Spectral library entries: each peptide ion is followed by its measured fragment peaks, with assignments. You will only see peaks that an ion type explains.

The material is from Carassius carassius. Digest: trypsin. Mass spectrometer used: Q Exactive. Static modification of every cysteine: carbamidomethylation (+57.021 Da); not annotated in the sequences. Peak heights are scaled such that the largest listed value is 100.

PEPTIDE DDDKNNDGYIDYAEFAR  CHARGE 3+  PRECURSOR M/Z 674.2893
175.118 5 y1
201.124 2 int. ID-CO
229.118 2 int. ID
393.224 9 y3
522.268 12 y4
593.303 28 y5
756.363 46 y6
871.395 100 y7
874.318 7 b8
984.479 16 y8
1020.361 7 b9-NH3
1037.375 14 b9
Confidence: secure